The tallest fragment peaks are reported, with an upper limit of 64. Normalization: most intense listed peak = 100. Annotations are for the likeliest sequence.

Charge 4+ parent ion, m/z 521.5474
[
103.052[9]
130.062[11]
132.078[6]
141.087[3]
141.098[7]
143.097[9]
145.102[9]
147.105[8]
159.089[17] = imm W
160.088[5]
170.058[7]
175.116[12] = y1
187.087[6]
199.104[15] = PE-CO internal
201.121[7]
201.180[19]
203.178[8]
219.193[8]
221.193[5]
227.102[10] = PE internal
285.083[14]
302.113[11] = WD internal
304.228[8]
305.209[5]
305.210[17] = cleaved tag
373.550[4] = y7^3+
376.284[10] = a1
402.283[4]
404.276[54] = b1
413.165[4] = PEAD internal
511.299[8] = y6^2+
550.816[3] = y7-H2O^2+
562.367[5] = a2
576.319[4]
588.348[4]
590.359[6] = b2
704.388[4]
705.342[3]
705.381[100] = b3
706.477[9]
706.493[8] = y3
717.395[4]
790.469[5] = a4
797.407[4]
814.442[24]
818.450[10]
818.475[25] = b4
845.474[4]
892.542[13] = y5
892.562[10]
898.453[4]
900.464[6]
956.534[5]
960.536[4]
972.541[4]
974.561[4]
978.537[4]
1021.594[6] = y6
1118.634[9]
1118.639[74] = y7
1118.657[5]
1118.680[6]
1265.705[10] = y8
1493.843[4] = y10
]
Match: [iTRAQ8plex]-VWDLFPEADK[iTRAQ8plex]VR - 0.99
Mods: an iTRAQ 8-plex tag on the N-terminus and an iTRAQ 8-plex tag on K10; Elemental formula: C83[13C]14H151N23[15N]2O25; Theoretical neutral mass: 2082.1723 Da; Precursor mass error: -5.7 ppm; Intensity explained: 59%; Backbone bonds with an ion: 9 of 11; From protein: Eukaryotic translation initiation factor 3 subunit C (Eif3c, Q8R1B4); Organism: Mus musculus; Observed mass: 2082.160 Da; Order not shown by the fragments: A8-D9, K10-V11

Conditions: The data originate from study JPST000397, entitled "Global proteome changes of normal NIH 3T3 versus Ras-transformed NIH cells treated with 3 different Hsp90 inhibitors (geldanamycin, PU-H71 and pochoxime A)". Sample: Mus musculus. The sample: material: cultured fibroblast cells; time: 24 h treatment; medium: DMEM with 10% fetal bovine serum; mixed in run: normal NIH-3T3 and Ras-transformed NIH-3T3 cells treated with vehicle (DMSO), geldanamycin, PU-H71 or pochoxime A. The protease here was trypsin. Acquisition instrument: TripleTOF 5600.